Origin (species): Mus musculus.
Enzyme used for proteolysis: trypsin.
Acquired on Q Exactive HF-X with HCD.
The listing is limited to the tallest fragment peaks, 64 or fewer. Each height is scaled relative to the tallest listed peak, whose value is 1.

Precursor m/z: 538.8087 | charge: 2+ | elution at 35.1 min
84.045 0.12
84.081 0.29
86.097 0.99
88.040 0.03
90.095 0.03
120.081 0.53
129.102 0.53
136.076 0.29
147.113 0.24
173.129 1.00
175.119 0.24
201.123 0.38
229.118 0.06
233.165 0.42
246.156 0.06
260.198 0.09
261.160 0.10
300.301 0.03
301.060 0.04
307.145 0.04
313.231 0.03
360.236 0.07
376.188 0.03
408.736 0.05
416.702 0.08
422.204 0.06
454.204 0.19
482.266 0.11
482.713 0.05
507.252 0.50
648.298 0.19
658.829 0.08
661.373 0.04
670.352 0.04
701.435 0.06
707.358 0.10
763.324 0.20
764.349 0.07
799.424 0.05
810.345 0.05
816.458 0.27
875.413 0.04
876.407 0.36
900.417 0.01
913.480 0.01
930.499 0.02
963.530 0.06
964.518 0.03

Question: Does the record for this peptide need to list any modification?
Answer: The answer is no.

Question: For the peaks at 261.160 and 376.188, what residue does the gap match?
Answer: The residue mass of aspartate (D) is 115.027, which matches the gap of 115.028.

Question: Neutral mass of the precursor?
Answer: Neutral mass = 2 × (m/z − 1.00728) = 1075.603 Da.

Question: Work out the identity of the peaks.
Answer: 84.045 Imm-Q-NH3; 84.081 Imm-K-NH3; 86.097 Imm-L/I; 88.040 Imm-D; 120.081 Imm-F; 129.102 y1-H2O; 147.113 y1; 233.165 a2; 260.198 y2; 261.160 b2; 376.188 b3; 408.736 y7^2; 482.266 y8^2; 701.435 y6; 816.458 y7; 913.480 b8-NH3; 930.499 b8; 963.530 y8

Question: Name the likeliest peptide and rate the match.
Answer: LFDQANKLK
Assignment confidence: very high, 98%